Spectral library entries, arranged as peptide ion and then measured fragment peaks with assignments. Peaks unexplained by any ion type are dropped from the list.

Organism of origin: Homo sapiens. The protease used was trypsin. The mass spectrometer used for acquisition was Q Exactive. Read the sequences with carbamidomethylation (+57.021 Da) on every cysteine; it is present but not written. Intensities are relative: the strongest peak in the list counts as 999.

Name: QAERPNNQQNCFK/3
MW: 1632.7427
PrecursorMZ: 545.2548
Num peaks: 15
147.113 911 y1
183.076 446 b2-NH3
200.103 309 b2
294.181 182 y2
454.213 177 y3
468.220 999 b4-NH3
568.253 507 y4
581.771 282 b10-H2O++
662.286 312 b11-NH3++
679.309 754 b6-NH3
696.322 308 y5
717.827 405 y11++
753.351 188 y12++
793.363 397 b7-NH3
920.425 274 b8-H2O
Estimated probability: 99%

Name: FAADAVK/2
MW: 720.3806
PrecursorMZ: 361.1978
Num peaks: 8
147.112 341 y1
191.117 525 a2
219.112 148 b2
246.180 153 y2
317.217 118 y3
432.242 102 y4
503.282 884 y5
574.318 999 y6
Estimated probability: 99%